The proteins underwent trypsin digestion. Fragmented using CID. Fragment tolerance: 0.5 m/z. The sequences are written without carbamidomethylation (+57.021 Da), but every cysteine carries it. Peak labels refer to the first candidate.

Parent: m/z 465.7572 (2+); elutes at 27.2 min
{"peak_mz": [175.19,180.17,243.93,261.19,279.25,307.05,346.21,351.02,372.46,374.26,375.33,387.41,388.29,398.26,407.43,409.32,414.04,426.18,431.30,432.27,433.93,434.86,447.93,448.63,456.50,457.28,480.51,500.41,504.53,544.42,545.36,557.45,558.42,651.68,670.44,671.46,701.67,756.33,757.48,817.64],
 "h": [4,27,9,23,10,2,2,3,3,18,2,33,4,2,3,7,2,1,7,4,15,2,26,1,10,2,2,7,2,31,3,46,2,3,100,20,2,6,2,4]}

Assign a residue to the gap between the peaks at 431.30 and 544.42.
The peaks are 113.12 apart, matching leucine or isoleucine (L/I) with residue mass 113.08.

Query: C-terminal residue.
Arginine (R)

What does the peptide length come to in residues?
The peptide is 8 residues long.

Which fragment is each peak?
175.19 [y1], 387.41 [y3], 500.41 [y4], 557.45 [y5], 279.25 [y5^2+], 670.44 [y6], 409.32 [y7^2+], 261.19 [b2], 374.26 [b3], 431.30 [b4], 544.42 [b5], 756.33 [b7], 346.21 [a3], 375.33 [b3 iso1], 388.29 [y3 iso1], 545.36 [b5 iso1], 558.42 [y5 iso1], 671.46 [y6 iso1], 757.48 [b7 iso1]

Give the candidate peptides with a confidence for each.
IM(ox)LGLPDR (99%)

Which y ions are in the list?
y1, y3, y4, y5, y6 and y7.

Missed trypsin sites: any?
Zero.

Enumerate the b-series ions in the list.
b2, b3, b4, b5 and b7.

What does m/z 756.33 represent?
The peak at m/z 756.33 is b7: the first 7 residues (IMLGLPD), charge 1+.